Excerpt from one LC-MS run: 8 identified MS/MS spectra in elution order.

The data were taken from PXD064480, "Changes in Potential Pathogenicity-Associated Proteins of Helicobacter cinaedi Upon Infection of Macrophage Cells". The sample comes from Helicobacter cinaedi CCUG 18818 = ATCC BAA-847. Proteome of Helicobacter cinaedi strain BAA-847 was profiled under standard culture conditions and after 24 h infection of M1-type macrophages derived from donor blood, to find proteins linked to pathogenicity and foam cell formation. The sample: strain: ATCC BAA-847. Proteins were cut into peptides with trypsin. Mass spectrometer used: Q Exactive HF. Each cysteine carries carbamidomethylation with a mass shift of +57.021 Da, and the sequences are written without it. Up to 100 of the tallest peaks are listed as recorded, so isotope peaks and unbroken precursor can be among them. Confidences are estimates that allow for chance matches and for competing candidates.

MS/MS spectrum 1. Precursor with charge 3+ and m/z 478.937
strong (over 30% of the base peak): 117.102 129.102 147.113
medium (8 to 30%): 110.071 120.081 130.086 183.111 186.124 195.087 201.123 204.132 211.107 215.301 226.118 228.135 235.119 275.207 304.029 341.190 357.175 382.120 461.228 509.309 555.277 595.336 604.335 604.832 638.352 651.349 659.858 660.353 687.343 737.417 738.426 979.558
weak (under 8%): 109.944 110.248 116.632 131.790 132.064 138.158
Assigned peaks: 147.113 y(1) +K, 275.207 y(2) +K, 509.309 y(4) +SF, 638.352 y(5) +E, 737.417 y(6) +V, 979.558 y(8) +NK, 604.335 y(10)++ +EV, 228.135 b(2) +VQ, 357.175 b(3) +E, 129.102 y(1)-H2O, 130.086 y(1)-NH3, 595.336 y(10)-H2O++, 659.858 y(11)-NH3++, 211.107 b(2)-NH3, 120.081 imm(F), 604.832 y(10)++ iso1, 738.426 y(6) iso1
Match: VQEVNKVESFKK
Confidence: secure, 99%

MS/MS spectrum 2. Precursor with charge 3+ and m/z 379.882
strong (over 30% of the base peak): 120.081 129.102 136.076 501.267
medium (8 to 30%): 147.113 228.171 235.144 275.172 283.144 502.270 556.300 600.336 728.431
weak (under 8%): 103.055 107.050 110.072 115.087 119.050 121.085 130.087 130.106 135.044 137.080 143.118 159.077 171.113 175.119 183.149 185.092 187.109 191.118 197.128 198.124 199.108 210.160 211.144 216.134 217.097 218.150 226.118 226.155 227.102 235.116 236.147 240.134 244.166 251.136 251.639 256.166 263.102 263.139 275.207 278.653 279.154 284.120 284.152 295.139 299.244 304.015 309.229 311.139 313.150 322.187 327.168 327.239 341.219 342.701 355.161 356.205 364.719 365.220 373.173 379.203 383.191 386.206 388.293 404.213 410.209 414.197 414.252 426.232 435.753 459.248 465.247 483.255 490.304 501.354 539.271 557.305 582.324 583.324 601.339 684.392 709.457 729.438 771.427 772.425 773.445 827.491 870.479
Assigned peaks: 147.113 y(1) +K, 218.150 y(2) +A, 275.172 y(3) +G, 404.213 y(4) +E, 501.267 y(5) +P, 251.136 y(5)++, 600.336 y(6) +V, 728.431 y(7) +K, 364.719 y(7)++, 827.491 y(8) +V, 414.252 y(8)++, 311.139 b(2) +FY, 410.209 b(3) +V, 129.102 y(1)-H2O, 130.087 y(1)-NH3, 386.206 y(4)-H2O, 483.255 y(5)-H2O, 582.324 y(6)-H2O, 356.205 y(7)-NH3++, 283.144 a(2), 197.128 VP internal, 199.108 PE-CO internal, 227.102 PE internal, 228.171 VK internal, 235.144 YV-CO internal, 263.139 YV internal, 327.239 VKV internal, 355.161 PEGA internal, 383.191 VPEG internal, 490.304 YVKV internal, 120.081 imm(F), 136.076 imm(Y), 121.085 imm(F) iso1, 130.106 y(1)-H2O iso1, 137.080 imm(Y) iso1, 236.147 YV-CO internal iso1, 251.639 y(5)++ iso1, 365.220 y(7)++ iso1, 502.270 y(5) iso1, 583.324 y(6)-H2O iso1, 601.339 y(6) iso1, 729.438 y(7) iso1
Match: FYVKVPEGAK
Confidence: secure, 99%
Protein match: Large ribosomal subunit protein uL23 (rplW, A0AAI8MLD9)

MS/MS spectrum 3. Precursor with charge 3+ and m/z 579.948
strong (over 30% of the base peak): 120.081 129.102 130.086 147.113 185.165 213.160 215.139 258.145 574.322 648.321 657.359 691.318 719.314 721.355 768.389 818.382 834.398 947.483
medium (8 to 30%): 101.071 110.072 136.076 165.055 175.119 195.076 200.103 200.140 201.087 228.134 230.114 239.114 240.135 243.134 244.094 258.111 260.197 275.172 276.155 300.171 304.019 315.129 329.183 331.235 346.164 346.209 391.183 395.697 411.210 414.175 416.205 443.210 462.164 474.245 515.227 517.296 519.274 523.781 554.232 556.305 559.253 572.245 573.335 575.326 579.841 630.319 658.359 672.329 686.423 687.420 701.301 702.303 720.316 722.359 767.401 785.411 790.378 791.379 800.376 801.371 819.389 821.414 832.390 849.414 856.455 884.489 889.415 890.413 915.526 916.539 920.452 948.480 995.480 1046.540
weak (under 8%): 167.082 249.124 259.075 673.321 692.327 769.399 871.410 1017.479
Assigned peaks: 147.113 y(1) +K, 260.197 y(2) +I, 331.235 y(3) +A, 517.296 y(5) +GE, 574.322 y(6) +G, 721.355 y(7) +M(+15.99), 849.414 y(8) +Q, 920.452 y(9) +A, 414.175 b(3) +FEH, 515.227 b(4) +T, 572.245 b(5) +G, 719.314 b(6) +F, 818.382 b(7) +V, 889.415 b(8) +A, 1017.479 b(9) +Q, 129.102 y(1)-H2O, 130.086 y(1)-NH3, 556.305 y(6)-H2O, 657.359 y(7)-CH4SO, 785.411 y(8)-CH4SO, 832.390 y(8)-NH3, 416.205 y(8)-H2O++, 856.455 y(9)-CH4SO, 554.232 b(5)-H2O, 701.301 b(6)-H2O, 800.376 b(7)-H2O, 871.410 b(8)-H2O, 249.124 a(2), 691.318 a(6), 244.094 GGE internal, 258.111 GEA internal, 315.129 GGEA internal, 101.071 imm(Q), 110.072 imm(H), 120.081 imm(F), 575.326 y(6) iso1, 658.359 y(7)-CH4SO iso1, 692.327 a(6) iso1, 702.303 b(6)-H2O iso1, 720.316 b(6) iso1, 722.359 y(7) iso1, 819.389 b(7) iso1, 890.413 b(8) iso1
Match: FEHTGFVAQM(+15.99)GGEAIK
Confidence: secure, 99%
Protein match: Multifunctional fusion protein (rpoB, A0ABN0B7Z4)
Further peaks fit a co-eluting peptide: LVLWEKDEK, charge 2, m/z 580.32; its peaks: 213.160 b(2), 276.155 y(2), 391.183 y(3), 519.274 y(4), 648.321 y(5), 834.398 y(6), 884.489 b(7), 947.483 y(7)

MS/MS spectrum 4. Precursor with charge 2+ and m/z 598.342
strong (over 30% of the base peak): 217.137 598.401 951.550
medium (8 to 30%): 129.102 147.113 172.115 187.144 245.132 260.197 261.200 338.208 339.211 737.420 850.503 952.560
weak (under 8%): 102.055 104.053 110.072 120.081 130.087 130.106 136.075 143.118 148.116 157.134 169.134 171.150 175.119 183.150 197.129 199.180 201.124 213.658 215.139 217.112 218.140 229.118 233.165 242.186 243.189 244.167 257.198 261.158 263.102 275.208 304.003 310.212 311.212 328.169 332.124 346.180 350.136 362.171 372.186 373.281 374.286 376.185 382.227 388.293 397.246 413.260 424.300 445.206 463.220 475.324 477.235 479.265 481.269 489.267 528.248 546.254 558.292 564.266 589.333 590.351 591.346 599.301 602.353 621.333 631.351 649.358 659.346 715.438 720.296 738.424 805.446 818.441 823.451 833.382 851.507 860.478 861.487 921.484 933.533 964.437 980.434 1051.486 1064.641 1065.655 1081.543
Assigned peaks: 147.113 y(1) +K, 275.208 y(2) +K, 388.293 y(3) +I, 475.324 y(4) +S, 590.351 y(5) +D, 737.420 y(6) +F, 850.503 y(7) +L, 951.550 y(8) +T, 1064.641 y(9) +I, 245.132 b(2) +MI, 346.180 b(3) +T, 921.484 b(8), 129.102 y(1)-H2O, 130.087 y(1)-NH3, 257.198 y(2)-H2O, 933.533 y(8)-H2O, 328.169 b(3)-H2O, 217.137 a(2), 589.333 precursor-H2O++, 187.144 IT-CO internal, 197.129 IT-H2O internal, 201.124 SI internal, 215.139 IT internal, 233.165 LF-CO internal, 242.186 IK internal, 261.158 LF internal, 263.102 FD internal, 332.124 FDS-H2O internal, 350.136 FDS internal, 376.185 LFD internal, 463.220 LFDS internal, 477.235 TLFD internal, 104.053 imm(M), 120.081 imm(F), 130.106 y(1)-H2O iso1, 148.116 y(1) iso1, 218.140 a(2) iso1, 738.424 y(6) iso1, 851.507 y(7) iso1, 952.560 y(8) iso1
Match: MITLFDSIKK
Confidence: secure, 99%
Protein match: Cysteine--tRNA ligase (cysS, A0ABN0B845)

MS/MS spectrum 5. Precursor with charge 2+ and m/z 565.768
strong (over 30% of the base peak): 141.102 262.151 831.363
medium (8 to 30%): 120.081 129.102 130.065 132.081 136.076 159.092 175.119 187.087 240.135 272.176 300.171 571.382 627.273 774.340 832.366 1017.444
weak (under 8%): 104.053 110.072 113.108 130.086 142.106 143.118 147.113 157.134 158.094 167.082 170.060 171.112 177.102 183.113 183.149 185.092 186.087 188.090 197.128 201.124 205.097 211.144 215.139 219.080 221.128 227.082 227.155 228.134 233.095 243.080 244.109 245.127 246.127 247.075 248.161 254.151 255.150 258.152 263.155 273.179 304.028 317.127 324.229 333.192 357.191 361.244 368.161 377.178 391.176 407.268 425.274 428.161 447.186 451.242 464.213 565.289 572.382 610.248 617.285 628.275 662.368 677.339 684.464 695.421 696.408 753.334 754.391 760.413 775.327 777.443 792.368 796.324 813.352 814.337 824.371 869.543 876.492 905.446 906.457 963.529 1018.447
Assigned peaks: 175.119 y(1) +R, 262.151 y(2) +S, 377.178 y(3) +D, 464.213 y(4) +S, 627.273 y(5) +Y, 774.340 y(6) +F, 831.363 y(7) +G, 1017.444 y(8) +W, 300.171 b(2) +LW, 357.191 b(3) +G, 158.094 y(1)-NH3, 245.127 y(2)-NH3, 447.186 y(4)-NH3, 610.248 y(5)-NH3, 813.352 y(7)-H2O, 814.337 y(7)-NH3, 272.176 a(2), 177.102 GF-CO internal, 205.097 GF internal, 244.109 WG internal, 368.161 GFY internal, 391.176 WGF internal, 120.081 imm(F), 136.076 imm(Y), 159.092 imm(W), 263.155 y(2) iso1, 273.179 a(2) iso1, 628.275 y(5) iso1, 832.366 y(7) iso1, 1018.447 y(8) iso1
Match: LWGFYSDSR
Confidence: secure, 99%
Protein match: Outer membrane protein (hofD, A0AAI8MME2)

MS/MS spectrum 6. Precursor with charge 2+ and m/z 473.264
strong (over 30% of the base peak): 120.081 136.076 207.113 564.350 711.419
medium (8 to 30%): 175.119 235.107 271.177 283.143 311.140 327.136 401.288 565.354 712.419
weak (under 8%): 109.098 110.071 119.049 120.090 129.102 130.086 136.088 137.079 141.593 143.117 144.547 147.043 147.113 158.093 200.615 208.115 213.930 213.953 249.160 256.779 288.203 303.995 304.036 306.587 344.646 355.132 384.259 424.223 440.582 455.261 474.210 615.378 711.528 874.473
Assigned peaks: 175.119 y(1) +R, 288.203 y(2) +L, 401.288 y(3) +L, 564.350 y(4) +Y, 711.419 y(5) +F, 235.107 b(2) +AY, 158.093 y(1)-NH3, 271.177 y(2)-NH3, 384.259 y(3)-NH3, 207.113 a(2), 283.143 YF-CO internal, 311.140 YF internal, 424.223 FYL internal, 120.081 imm(F), 136.076 imm(Y), 137.079 imm(Y) iso1, 208.115 a(2) iso1, 565.354 y(4) iso1, 712.419 y(5) iso1
Match: AYFYLLR
Confidence: secure, 99%
Protein match: Glycolate oxidase iron-sulfur subunit (HCBAA847_0152, A0AAI8QFZ0)

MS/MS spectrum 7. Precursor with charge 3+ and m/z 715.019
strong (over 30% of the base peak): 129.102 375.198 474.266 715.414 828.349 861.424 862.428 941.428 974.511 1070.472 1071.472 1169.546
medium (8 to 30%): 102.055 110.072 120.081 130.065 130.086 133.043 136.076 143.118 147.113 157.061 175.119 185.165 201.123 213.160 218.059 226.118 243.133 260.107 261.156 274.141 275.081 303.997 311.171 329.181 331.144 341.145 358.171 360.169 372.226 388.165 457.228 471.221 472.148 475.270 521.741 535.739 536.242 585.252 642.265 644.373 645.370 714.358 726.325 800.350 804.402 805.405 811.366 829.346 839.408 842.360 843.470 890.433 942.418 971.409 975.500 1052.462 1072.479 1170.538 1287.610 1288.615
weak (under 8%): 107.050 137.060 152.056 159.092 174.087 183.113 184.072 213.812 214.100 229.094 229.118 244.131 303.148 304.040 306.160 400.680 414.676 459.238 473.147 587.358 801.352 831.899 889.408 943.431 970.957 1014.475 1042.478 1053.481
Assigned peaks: 147.113 y(1) +K, 261.156 y(2) +N, 375.198 y(3) +N, 474.266 y(4) +V, 587.358 y(5) +I, 644.373 y(6) +G, 804.402 y(7) +C, 861.424 y(8) +G, 974.511 y(9) +L, 260.107 b(2) +VC, 585.252 b(5) +SHT, 642.265 b(6) +G, 828.349 b(7) +W, 414.676 b(7)++, 941.428 b(8) +L, 471.221 b(8)++, 1070.472 b(9) +E, 535.739 b(9)++, 1169.546 b(10) +V, 129.102 y(1)-H2O, 130.086 y(1)-NH3, 244.131 y(2)-NH3, 358.171 y(3)-NH3, 1052.462 b(9)-H2O, 800.350 a(7), 1042.478 a(9), 185.165 VL-CO internal, 201.123 EV-CO internal, 213.160 VL internal, 218.059 GC internal, 229.094 NN internal, 229.118 EV internal, 243.133 LE internal, 275.081 GCG internal, 331.144 LGC internal, 388.165 LGCG internal, 102.055 imm(E), 110.072 imm(H), 133.043 imm(C(cam)), 159.092 imm(W), 475.270 y(4) iso1, 536.242 b(9)++ iso1, 801.352 a(7) iso1, 805.405 y(7) iso1, 829.346 b(7) iso1, 862.428 y(8) iso1, 1071.472 b(9) iso1, 1072.479 b(9) iso2
Match: VCSHTGWLEVLGCGIVNNK
Confidence: secure, 99%
Protein match: Phenylalanine--tRNA ligase alpha subunit (pheS, A0AAI8MMT2)

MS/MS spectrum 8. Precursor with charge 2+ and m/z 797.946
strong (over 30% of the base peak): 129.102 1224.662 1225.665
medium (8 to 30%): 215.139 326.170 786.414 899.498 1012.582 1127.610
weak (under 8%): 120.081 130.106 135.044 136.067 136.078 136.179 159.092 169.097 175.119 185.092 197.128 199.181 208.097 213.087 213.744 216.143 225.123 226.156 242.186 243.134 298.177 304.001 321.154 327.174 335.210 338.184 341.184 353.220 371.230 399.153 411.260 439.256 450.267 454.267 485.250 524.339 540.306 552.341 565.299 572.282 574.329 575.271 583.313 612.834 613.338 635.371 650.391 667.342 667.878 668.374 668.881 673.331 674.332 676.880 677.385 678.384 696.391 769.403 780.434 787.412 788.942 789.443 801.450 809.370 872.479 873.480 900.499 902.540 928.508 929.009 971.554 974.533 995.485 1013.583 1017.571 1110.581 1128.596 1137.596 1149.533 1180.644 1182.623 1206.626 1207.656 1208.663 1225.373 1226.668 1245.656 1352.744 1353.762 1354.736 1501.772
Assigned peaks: 175.119 y(1) +R, 338.184 y(2) +Y, 485.250 y(3) +F, 572.282 y(4) +S, 673.331 y(5) +T, 786.414 y(6) +L, 899.498 y(7) +I, 1012.582 y(8) +I, 1127.610 y(9) +D, 1224.662 y(10) +P, 612.834 y(10)++, 1352.744 y(11) +K, 676.880 y(11)++, 243.134 b(2) +EL, 371.230 b(3) +K, 583.313 b(5) +PD, 696.391 b(6) +I, 321.154 y(2)-NH3, 1110.581 y(9)-NH3, 667.878 y(11)-H2O++, 668.374 y(11)-NH3++, 225.123 b(2)-H2O, 353.220 b(3)-H2O, 450.267 b(4)-H2O, 565.299 b(5)-H2O, 215.139 a(2), 788.942 precursor-H2O++, 185.092 PD-CO internal, 213.087 PD internal, 226.156 KP internal, 242.186 LK internal, 326.170 PDI internal, 341.184 KPD internal, 439.256 PDII internal, 454.267 LKPD internal, 552.341 PDIIL internal, 120.081 imm(F), 136.078 imm(Y), 216.143 a(2) iso1, 327.174 PDI internal iso1, 613.338 y(10)++ iso1, 668.881 y(11)-NH3++ iso1, 674.332 y(5) iso1, 677.385 y(11)++ iso1, 787.412 y(6) iso1, 789.443 precursor-H2O++ iso1, 900.499 y(7) iso1, 1013.583 y(8) iso1, 1225.665 y(10) iso1, 1226.668 y(10) iso2
Match: ELKPDIILTSFYR
Confidence: secure, 99%
Protein match: Lipoprotein (HCBAA847_1590, A0AAI8QHH8)